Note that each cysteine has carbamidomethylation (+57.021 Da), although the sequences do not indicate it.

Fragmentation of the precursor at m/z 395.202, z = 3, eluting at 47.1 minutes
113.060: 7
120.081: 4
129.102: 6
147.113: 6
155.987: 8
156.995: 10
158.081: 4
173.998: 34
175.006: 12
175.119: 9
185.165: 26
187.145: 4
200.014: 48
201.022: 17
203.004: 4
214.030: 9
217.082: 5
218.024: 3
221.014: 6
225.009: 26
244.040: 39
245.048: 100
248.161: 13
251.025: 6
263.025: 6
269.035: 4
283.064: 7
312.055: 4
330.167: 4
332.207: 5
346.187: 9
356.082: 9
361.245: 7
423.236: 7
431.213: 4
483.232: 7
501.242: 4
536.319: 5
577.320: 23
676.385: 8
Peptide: DRGATM(+15.99)IFTR (0.90)
Modified residues: oxidation on M6
Monoisotopic mass: 1182.5815 Da
Matched intensity: 7%
Bond coverage: 4 of 9
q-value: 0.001
Precursor neutral mass: 1182.584 Da
Ions assigned: 175.119 y(1), 423.236 y(3), 536.319 y(4), 501.242 b(5), 483.232 b(5)-H2O, 120.081 imm(F)

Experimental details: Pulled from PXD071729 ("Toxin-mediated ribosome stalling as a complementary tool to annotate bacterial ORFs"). Sampled organism(s): Mycobacterium tuberculosis H37Rv. The digest was prepared with trypsin. Instrument for these spectra: Orbitrap Eclipse.